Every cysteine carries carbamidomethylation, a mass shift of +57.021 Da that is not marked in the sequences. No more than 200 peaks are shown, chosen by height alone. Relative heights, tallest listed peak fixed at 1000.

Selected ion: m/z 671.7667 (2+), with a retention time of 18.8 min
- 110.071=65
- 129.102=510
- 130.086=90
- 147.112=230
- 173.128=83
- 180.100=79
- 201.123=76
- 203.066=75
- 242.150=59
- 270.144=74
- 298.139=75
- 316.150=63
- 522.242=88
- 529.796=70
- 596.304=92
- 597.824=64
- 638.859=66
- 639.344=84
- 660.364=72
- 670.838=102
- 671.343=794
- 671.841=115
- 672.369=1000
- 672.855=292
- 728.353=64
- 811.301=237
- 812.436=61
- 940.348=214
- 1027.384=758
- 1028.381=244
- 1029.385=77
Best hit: DSISECESCGAK, probability 0.99
Mods: only the fixed ones
Monoisotopic mass: 1341.5177 Da
Mass error: +0.9 ppm
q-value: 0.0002
From protein: Protein-lysine N-trimethyltransferase SMYD5 (A0A7M7H9X8)
Protein's organism: Nasonia vitripennis
Neutral mass: 1341.519 Da
Labelled peaks: y1-H2O (129.102), y1-NH3 (130.086), y1 (147.112), y2-NH3 (201.123), b2 (203.066), b3-H2O (298.139), b3 (316.150), y7 (811.301), y8 (940.348), y9 (1027.384), y9 isotope (1028.381), y9 2nd isotope (1029.385)

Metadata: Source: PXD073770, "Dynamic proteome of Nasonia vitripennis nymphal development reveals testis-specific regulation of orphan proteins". The sample derives from Nasonia vitripennis. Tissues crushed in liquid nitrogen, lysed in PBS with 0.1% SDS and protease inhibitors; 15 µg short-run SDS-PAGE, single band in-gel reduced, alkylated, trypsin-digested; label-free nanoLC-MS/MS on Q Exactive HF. The protein sample was treated with trypsin for digestion. The mass spectrometer was Q Exactive HF.